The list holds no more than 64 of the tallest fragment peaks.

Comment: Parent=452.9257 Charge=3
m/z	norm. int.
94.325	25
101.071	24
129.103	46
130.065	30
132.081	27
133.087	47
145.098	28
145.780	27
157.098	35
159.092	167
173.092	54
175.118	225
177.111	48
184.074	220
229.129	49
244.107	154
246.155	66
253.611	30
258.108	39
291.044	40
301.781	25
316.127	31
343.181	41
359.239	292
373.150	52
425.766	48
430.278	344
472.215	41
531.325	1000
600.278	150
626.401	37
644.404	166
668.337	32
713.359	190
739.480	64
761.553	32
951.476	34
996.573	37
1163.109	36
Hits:
#1 VGWEQLLTAIAR (99%)
PTMs: none
Share of listed intensity explained: 83%
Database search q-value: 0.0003
Source protein: Alpha actinin (NEMVEDRAFT_v1g206855, A7S4X0)
Protein positions: 719-730
Protein's organism: Nematostella vectensis
Measured neutral mass: 1355.755 Da
Order not fixed by the main ion series: V1-G2
Annotated peaks:
  175.118 y1
  246.155 y2
  359.239 y3
  430.278 y4
  531.325 y5
  644.404 y6
  157.098 b2
  343.181 b3
  472.215 b4
  600.278 b5
  713.359 b6
  229.129 y2-NH3
  626.401 y6-H2O
  739.480 y7-H2O
  996.573 y9-H2O
  129.103 a2
  145.098 int(TA-CO)
  173.092 int(TA)
  244.107 int(GW)
  258.108 int(EQ)
  316.127 int(WE)
  373.150 int(GWE)
  101.071 immonium Q
  159.092 immonium W

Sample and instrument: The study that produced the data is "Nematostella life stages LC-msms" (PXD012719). Taxonomy: Nematostella vectensis. Proteins were proteolysed with trypsin. Mass spectrometer: Q Exactive. Note that fragments of known charge are reported as if singly charged.